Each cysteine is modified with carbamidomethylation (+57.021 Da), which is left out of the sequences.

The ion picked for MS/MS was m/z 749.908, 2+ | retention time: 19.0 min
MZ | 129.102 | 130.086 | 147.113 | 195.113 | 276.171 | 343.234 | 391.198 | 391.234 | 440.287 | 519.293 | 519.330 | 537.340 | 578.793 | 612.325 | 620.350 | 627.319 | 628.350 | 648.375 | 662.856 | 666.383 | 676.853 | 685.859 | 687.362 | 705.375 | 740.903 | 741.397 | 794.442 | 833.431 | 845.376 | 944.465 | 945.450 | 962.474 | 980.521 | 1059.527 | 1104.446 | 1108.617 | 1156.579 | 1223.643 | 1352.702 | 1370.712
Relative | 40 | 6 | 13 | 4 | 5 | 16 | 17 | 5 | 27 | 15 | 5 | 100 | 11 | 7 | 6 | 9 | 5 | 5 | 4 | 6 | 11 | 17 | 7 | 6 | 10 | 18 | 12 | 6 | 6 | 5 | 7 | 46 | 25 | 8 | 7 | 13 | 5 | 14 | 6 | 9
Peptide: KFDKWQEPPPVK (confidence 99%)
Formula: C72H107N17O18; Share of listed intensity explained: 94%; Cleavages seen: 11 of 11; From protein: U4/U6 small nuclear ribonucleoprotein Prp31 (PRPF31, Q8WWY3); Neutral mass: 1497.801 Da; Residues whose order the peaks leave open: none
Assigned peaks: 537.340: y5; 962.474: b7; 129.102: y1-18; 440.287: y4; 980.521: y8; 741.397: prec-17^2; 391.198: b3; 685.859: y11^2; 343.234: y3; 519.293: b4; 1223.643: y10; 1108.617: y9; 147.113: y1; 794.442: y7; 578.793: b9^2; 676.853: b11^2; 740.903: prec-18^2; 1370.712: y11; 627.319: b10^2; 1059.527: b8; 687.362: b5-18; 945.450: b7-17; 612.325: y10^2; 833.431: b6; 1352.702: b11; 130.086: y1-17; 705.375: b5; 666.383: y6; 276.171: b2; 1156.579: b9; 944.465: b7-18; 391.234: PPPV internal; 648.375: y6-18; 195.113: PP internal

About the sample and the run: organism=Homo sapiens. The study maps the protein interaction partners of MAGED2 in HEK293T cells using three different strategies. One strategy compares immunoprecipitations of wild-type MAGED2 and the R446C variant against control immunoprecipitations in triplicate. Recorded for this sample: strain: HEK293T; material: cells; treatment: control immunoprecipitation. The protease here was trypsin. How were the ions fragmented? By HCD.